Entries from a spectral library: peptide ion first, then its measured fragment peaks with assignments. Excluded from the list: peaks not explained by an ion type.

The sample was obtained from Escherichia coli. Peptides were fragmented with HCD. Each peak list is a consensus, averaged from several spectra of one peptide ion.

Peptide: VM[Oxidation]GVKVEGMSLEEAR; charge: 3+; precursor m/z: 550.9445
104.053 ... 20 = imm. M, 173.129 ... 33 = int. SL-CO, 175.119 ... 66 = y1+, 201.124 ... 26 = int. SL, 246.156 ... 41 = y2+,
247.111 ... 26 = b2+, 375.200 ... 41 = y3+, 504.241 ... 94 = y4+, 545.273 ... 21 = p-NH3+++, 617.328 ... 51 = y5+,
702.861 ... 25 = y13++, 704.356 ... 100 = y6+, 776.381 ... 39 = y14++, 892.418 ... 36 = y8+, 1021.463 ... 37 = y9+,
1120.534 ... 25 = y10+
Certainty: 0.99

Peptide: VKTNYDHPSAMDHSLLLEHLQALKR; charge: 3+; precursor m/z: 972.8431
228.172 ... 17 = b2+, 615.397 ... 27 = y5+, 721.355 ... 39 = b6+, 728.482 ... 30 = y6+, 779.470 ... 38 = y13++,
792.354 ... 25 = b14++, 839.891 ... 19 = b15-H2O++, 840.394 ... 24 = b15-H2O++ isotope, 848.897 ... 29 = b15++, 858.414 ... 58 = b7+,
865.544 ... 61 = y7+, 897.129 ... 43 = y23+++, 905.440 ... 40 = b16++, 961.984 ... 19 = b17++, 966.843 ... 56 = p-H2O+++,
994.587 ... 63 = y8+, 1026.501 ... 23 = b18++, 1030.065 ... 100 = y18++, 1089.589 ... 16 = y19-H2O++, 1098.598 ... 52 = y19++,
1107.671 ... 63 = y9+, 1156.111 ... 24 = y20++, 1237.644 ... 16 = y21++, 1333.838 ... 20 = y11+, 1345.186 ... 25 = y23++,
1359.608 ... 24 = b12+, 1420.871 ... 18 = y12+
Certainty: 0.99

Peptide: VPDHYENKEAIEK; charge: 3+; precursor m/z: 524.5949
110.072 ... 38 = imm. H, 129.103 ... 100 = y1-H2O+, 130.087 ... 37 = y1-NH3+, 136.076 ... 17 = imm. Y, 147.113 ... 52 = y1+,
185.092 ... 13 = int. PD-CO, 213.087 ... 17 = int. PD, 253.094 ... 22 = int. DH, 258.145 ... 36 = y2-H2O+, 276.155 ... 31 = y2+,
350.146 ... 22 = int. PDH, 460.278 ... 24 = y4+, 491.572 ... 46 = y12+++, 513.210 ... 11 = int. PDHY, 589.320 ... 26 = y5+,
630.815 ... 43 = y10++, 642.252 ... 12 = int. PDHYE, 688.328 ... 27 = y11++, 727.850 ... 14 = y12-H2O++, 736.855 ... 52 = y12++,
960.499 ... 19 = y8+, 1123.564 ... 19 = y9+
Certainty: 0.99

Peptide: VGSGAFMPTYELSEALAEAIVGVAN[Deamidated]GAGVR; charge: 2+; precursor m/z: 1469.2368
273.119 ... 8 = int. GSGA, 331.209 ... 5 = y3+, 372.188 ... 5 = b5+, 459.267 ... 100 = y5+, 491.210 ... 11 = int. PTYE,
501.245 ... 10 = b6-H2O+, 519.256 ... 9 = b6+, 557.271 ... 9 = y6-NH3+, 574.295 ... 37 = y6+, 604.298 ... 12 = int. PTYEL,
622.303 ... 9 = a7+, 632.285 ... 17 = b7-H2O+, 645.332 ... 33 = y7+, 650.295 ... 12 = b7+, 744.401 ... 6 = y8+,
801.422 ... 49 = y9+, 900.491 ... 33 = y10+, 1013.575 ... 16 = y11+, 1084.612 ... 22 = y12+, 1213.653 ... 19 = y13+,
1284.693 ... 30 = y14+, 1397.775 ... 17 = y15+, 1597.858 ... 9 = y17+, 1684.890 ... 21 = y18+, 1797.971 ... 13 = y19+,
1927.016 ... 11 = y20+, 2090.075 ... 5 = y21+, 2288.174 ... 37 = y23+
Certainty: 0.99